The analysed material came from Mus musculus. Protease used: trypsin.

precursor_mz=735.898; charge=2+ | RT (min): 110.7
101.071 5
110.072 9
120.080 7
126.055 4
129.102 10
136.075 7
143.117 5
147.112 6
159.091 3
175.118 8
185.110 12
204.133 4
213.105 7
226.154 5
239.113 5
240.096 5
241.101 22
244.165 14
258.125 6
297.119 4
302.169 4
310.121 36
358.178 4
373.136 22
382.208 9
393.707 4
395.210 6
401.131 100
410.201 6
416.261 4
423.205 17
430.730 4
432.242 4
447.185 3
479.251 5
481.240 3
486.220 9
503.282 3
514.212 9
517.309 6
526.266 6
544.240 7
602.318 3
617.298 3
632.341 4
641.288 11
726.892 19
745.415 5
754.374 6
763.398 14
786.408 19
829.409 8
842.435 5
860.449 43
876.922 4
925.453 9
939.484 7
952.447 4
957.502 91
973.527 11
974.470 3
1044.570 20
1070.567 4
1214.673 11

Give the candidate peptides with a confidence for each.
* QQGIALDLDALGTR (0.99)

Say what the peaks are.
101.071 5 a1
110.072 9 unassigned
120.080 7 unassigned
126.055 4 unassigned
129.102 10 unassigned
136.075 7 unassigned
143.117 5 unassigned
147.112 6 unassigned
159.091 3 unassigned
175.118 8 y1
185.110 12 unassigned
204.133 4 unassigned
213.105 7 unassigned
226.154 5 unassigned
239.113 5 b2-H2O
240.096 5 b2-NH3
241.101 22 unassigned
244.165 14 unassigned
258.125 6 unassigned
297.119 4 b3-NH3
302.169 4 unassigned
310.121 36 unassigned
358.178 4 unassigned
373.136 22 unassigned
382.208 9 unassigned
393.707 4 unassigned
395.210 6 unassigned
401.131 100 unassigned
410.201 6 b4-NH3
416.261 4 unassigned
423.205 17 unassigned
430.730 4 y8²⁺
432.242 4 unassigned
447.185 3 unassigned
479.251 5 unassigned
481.240 3 b5-NH3
486.220 9 unassigned
503.282 3 unassigned
514.212 9 unassigned
517.309 6 y5
526.266 6 unassigned
544.240 7 unassigned
602.318 3 unassigned
617.298 3 unassigned
632.341 4 y6
641.288 11 unassigned
726.892 19 precursor-H2O²⁺
745.415 5 y7
754.374 6 unassigned
763.398 14 unassigned
786.408 19 unassigned
829.409 8 unassigned
842.435 5 y8-H2O
860.449 43 y8
876.922 4 unassigned
925.453 9 unassigned
939.484 7 unassigned
952.447 4 unassigned
957.502 91 unassigned
973.527 11 y9
974.470 3 unassigned
1044.570 20 y10
1070.567 4 unassigned
1214.673 11 y12

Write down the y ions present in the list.
y1, y5, y6, y7, y8, y9, y10 and y12.

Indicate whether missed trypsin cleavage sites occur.
No missed cleavages.